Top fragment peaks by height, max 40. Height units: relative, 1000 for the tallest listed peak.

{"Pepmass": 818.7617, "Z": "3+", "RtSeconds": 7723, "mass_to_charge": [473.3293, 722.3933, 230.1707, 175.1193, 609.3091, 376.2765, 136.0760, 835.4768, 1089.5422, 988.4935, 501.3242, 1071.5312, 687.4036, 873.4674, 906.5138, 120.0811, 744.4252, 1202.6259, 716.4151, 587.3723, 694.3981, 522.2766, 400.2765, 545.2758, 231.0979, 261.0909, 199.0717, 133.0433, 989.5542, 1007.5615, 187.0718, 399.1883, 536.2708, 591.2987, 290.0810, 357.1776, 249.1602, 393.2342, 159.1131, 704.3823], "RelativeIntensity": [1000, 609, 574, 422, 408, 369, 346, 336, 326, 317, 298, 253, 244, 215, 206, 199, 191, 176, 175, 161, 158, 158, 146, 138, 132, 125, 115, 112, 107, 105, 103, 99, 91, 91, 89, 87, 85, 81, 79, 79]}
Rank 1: [+229.1629]-GITWGEDTLMEYLENPK[+229.1629] (very strong, 99%)
Precursor error: +3.2 ppm | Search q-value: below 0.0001 | Protein match: Cytochrome c, somatic (Cycs, P62897) | Location: 57-73 | Taxon: Mus musculus | Measured neutral mass: 2453.263 Da | Residues whose order the peaks leave open: G1-I2, M10-L13
Fragment matches: 136.0760 immonium Y; 187.0718 GE internal; 230.1707 tag ion; 261.0909 ME internal; 357.1776 LEN internal; 376.2765 y1+; 400.2765 b2+; 473.3293 y2+; 501.3242 b3+; 587.3723 y3+; 687.4036 b4+; 716.4151 y4+; 744.4252 b5+; 873.4674 b6+; 988.4935 b7+; 1071.5312 b8-H2O+; 1089.5422 b8+; 1202.6259 b9+

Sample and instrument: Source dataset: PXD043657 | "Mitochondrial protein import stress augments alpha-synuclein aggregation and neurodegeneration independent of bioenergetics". Origin (species): Mus musculus. The peptides result from digestion with trypsin. The instrument used was Orbitrap Fusion Lumos.